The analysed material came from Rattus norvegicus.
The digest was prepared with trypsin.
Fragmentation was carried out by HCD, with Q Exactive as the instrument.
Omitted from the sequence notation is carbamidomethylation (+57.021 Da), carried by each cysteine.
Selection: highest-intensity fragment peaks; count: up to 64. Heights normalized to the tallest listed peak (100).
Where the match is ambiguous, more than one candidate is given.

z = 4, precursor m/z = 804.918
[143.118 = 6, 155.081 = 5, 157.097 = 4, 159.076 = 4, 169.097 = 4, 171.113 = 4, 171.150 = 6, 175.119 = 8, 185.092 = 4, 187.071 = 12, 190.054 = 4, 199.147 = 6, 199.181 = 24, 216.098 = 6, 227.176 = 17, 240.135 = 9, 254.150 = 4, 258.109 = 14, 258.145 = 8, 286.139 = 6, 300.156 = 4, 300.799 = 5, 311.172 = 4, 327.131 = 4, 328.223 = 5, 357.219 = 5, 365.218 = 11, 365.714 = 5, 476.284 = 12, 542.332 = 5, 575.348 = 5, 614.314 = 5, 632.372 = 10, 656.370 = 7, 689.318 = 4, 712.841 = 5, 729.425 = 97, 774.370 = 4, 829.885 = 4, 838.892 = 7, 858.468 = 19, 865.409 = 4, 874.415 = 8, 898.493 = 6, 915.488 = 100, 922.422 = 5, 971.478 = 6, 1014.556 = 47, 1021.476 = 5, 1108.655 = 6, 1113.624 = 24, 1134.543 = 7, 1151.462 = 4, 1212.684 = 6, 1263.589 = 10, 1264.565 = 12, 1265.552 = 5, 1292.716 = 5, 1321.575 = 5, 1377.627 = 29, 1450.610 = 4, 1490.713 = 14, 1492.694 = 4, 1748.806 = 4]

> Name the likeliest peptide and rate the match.
  ILTVEDHYYEGGIGEAVSAVVVGEPGVTVTR (99%)

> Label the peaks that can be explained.
y9 at 915.488 | y7 at 729.425 | y10 at 1014.556 | b12 at 1377.627 | y11 at 1113.624 | a2 at 199.181 | y8 at 858.468 | b2 at 227.176 | internal-GEA at 258.109 | b13 at 1490.713 | y4 at 476.284 | internal-EG at 187.071 | y7^2+ at 365.218 | b10 at 1263.589 | y6 at 632.372 | internal-AVS-H2O at 240.135 | internal-AVS at 258.145 | y1 at 175.119 | b16^2+ at 874.415 | b15^2+ at 838.892 | b9 at 1134.543 | y12 at 1212.684 | internal-GI-CO at 143.118 | b8 at 971.478 | internal-VGE at 286.139 | internal-PG at 155.081 | b3 at 328.223 | y5 at 575.348 | b14^2+ at 774.370 | internal-GI at 171.113 | b15-H2O^2+ at 829.885 | b12^2+ at 689.318 | internal-VG at 157.097 | b16-H2O^2+ at 865.409 | internal-SA at 159.076 | internal-IGE at 300.156 | internal-PGV at 254.150 | internal-YY at 327.131

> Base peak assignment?
The signal at m/z 915.488 corresponds to y9, namely the last 9 residues (GEPGVTVTR), charge 1+.

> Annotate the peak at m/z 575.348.
The ion at m/z 575.348 is y5, corresponding to the last 5 residues (VTVTR), charge 1+.

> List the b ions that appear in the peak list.
b2, b3, b8, b9, b10, b12, b13, b14, b15 and b16.

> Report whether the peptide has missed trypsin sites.
It has none.